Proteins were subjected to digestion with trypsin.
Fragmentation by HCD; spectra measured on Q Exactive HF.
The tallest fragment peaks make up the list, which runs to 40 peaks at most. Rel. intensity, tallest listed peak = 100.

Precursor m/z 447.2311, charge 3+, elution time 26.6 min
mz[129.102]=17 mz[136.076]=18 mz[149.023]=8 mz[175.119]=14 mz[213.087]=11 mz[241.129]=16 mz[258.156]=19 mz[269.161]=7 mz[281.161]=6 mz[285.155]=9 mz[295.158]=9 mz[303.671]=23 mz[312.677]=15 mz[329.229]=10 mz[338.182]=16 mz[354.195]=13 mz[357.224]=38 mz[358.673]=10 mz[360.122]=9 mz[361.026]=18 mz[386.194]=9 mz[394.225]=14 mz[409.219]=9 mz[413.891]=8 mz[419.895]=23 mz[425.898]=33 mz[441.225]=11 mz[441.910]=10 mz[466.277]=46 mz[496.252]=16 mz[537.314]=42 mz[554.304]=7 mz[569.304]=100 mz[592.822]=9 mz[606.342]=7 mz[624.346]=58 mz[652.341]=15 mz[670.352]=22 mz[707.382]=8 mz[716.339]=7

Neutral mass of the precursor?
By the relation M = (m/z − 1.00728) × 3, M is 1338.671 Da.

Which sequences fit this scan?
TRVPDM(+15.99)SAYRK
Reliability: 99%

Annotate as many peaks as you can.
| m/z | ion |
|---|---|
| 129.102 | y1-18 |
| 136.076 | imm Y |
| 213.087 | internal-PD |
| 241.129 | b2-17 |
| 258.156 | b2 |
| 269.161 | y4(2+) |
| 285.155 | b5(2+) |
| 303.671 | y5-18(2+) |
| 312.677 | y5(2+) |
| 329.229 | a3 |
| 354.195 | y6-64(2+) |
| 357.224 | b3 |
| 358.673 | b6(2+) |
| 360.122 | internal-PDM(+15.99) |
| 386.194 | y6(2+) |
| 425.898 | parent-64(3+) |
| 441.225 | parent-18(3+) |
| 466.277 | y3 |
| 537.314 | y4 |
| 569.304 | b5 |
| 624.346 | y5 |
| 652.341 | b6-64 |
| 707.382 | y6-64 |
| 716.339 | b6 |

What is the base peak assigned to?
Ion b5 is the peak at m/z 569.304: the first 5 residues (TRVPD), charge 1+.

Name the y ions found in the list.
y3, y4, y5 and y6.

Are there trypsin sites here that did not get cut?
Cleavage did not occur after R2 and R10; the total is 2.

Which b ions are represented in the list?
b2, b3, b5 and b6.